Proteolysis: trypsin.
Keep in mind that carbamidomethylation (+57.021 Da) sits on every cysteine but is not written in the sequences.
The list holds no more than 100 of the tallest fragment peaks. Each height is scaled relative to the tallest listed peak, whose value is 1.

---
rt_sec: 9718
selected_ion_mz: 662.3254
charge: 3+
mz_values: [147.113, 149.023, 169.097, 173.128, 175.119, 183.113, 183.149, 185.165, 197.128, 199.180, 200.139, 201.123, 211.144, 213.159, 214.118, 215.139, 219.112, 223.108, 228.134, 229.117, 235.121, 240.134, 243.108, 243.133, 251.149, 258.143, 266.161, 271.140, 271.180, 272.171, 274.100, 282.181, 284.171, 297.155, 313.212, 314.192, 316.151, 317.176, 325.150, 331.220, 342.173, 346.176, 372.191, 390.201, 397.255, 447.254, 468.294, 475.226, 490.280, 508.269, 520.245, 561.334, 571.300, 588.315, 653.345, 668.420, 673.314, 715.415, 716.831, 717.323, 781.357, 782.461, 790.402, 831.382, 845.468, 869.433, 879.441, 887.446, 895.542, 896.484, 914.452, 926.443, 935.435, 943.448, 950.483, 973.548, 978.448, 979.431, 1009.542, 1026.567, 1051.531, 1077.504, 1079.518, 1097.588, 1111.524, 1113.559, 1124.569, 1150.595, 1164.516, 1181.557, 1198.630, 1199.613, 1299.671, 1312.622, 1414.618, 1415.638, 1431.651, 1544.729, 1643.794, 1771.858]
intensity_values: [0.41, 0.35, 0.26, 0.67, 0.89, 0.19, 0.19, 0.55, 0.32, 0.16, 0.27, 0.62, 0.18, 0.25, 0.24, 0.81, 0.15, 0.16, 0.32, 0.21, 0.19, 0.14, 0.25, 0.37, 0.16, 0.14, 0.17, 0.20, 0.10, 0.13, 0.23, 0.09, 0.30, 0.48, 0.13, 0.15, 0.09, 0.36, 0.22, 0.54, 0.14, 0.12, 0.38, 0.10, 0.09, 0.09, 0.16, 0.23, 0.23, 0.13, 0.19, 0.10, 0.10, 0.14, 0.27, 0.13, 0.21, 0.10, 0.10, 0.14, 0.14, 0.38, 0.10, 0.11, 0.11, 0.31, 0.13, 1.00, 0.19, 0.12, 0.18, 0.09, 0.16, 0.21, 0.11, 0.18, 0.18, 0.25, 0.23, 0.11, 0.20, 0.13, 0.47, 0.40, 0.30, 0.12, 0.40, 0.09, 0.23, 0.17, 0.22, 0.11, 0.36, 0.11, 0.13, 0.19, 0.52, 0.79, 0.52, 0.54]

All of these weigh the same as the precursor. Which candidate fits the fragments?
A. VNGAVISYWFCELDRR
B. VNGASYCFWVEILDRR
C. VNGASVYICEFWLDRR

A fits best. b and y ions that find a matching peak: 11 for A, 8 for B and 9 for C.

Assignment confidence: secure
Fragment assignments:
175.119,y1
214.118,b2
228.134,internal GAV
243.108,internal NGA
271.140,b3
313.212,y2-H2O
314.192,y2-NH3
325.150,b4-NH3
331.220,y2
342.173,b4
831.382,y6-NH3
943.448,y15^2
978.448,y7-NH3
1164.516,y8-NH3
1181.557,y8
1414.618,y10-NH3
1431.651,y10
1544.729,y11
1643.794,y12
1771.858,y14
Probably mixed in: ELFAAGVTGDMLNSLALHK, charge 3, m/z 663.01; its peaks: y1 147.113, b2 243.133, y2 284.171, b3 390.201, y3 397.255, y4 468.294, y8 895.542, y11 1198.630, y12 1299.671